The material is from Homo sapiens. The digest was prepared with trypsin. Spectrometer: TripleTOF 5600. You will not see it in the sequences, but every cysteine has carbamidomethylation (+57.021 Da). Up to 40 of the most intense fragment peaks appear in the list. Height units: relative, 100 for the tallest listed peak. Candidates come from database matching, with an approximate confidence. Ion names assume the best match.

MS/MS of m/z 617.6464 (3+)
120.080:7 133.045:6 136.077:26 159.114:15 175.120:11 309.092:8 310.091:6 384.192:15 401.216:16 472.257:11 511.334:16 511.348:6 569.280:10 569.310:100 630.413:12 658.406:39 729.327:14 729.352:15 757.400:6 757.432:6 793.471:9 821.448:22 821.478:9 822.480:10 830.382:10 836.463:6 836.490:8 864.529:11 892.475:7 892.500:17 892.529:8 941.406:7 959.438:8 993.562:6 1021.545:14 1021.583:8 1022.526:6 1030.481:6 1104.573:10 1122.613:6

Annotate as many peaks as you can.
120.080 imm(F) | 133.045 imm(C(cam)) | 136.077 imm(Y) | 175.120 y1 | 384.192 y3-NH3 | 401.216 y3 | 472.257 y4 | 511.334 b4 | 569.310 y5 | 630.413 a5 | 658.406 b5 | 729.327 y6 | 821.478 b6 | 830.382 y7 | 892.500 b7 | 941.406 y8-H2O | 959.438 y8 | 993.562 a8 | 1021.545 b8 | 1030.481 y9 | 1104.573 b9-H2O | 1122.613 b9

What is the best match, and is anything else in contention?
1. RLLQFYAETCPAPER, probability 99%